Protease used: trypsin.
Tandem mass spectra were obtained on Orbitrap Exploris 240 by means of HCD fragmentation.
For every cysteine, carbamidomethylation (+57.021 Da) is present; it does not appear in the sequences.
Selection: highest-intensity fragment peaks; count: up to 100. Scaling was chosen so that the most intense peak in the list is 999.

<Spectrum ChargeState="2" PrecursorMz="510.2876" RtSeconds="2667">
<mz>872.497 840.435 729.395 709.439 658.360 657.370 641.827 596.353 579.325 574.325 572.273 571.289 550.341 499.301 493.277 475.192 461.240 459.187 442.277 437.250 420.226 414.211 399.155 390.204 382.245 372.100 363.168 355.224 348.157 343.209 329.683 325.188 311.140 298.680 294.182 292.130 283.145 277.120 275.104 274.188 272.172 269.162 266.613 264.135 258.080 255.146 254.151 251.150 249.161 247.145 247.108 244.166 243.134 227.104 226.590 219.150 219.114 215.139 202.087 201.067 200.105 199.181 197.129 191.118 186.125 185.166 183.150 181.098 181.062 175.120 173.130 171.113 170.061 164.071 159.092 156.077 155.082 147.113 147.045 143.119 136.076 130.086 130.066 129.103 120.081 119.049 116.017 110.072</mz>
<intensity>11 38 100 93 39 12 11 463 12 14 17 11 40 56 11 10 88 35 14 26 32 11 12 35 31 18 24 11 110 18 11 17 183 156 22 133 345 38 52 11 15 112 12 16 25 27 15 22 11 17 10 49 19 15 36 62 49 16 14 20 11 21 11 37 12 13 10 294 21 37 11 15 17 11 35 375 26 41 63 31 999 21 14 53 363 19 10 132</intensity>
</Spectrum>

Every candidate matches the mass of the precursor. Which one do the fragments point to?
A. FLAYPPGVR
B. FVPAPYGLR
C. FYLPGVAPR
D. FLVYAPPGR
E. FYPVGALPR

C, namely FYLPGVAPR. The counts of b and y ions that match are 3 for A, 3 for B, 11 for C, 2 for D and 6 for E.

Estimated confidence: 99%
Peak assignments: {"120.081": "immonium F", "136.076": "immonium Y", "143.119": "internal-VA-CO", "155.082": "internal-PG", "171.113": "internal-VA", "175.120": "y1", "254.151": "internal-PGV", "255.146": "y2-NH3", "272.172": "y2", "283.145": "a2", "298.680": "y6²⁺", "311.140": "b2", "325.188": "internal-PGVA", "343.209": "y3", "355.224": "y7²⁺", "442.277": "y4", "499.301": "y5", "579.325": "y6-NH3", "596.353": "y6", "709.439": "y7", "872.497": "y8"}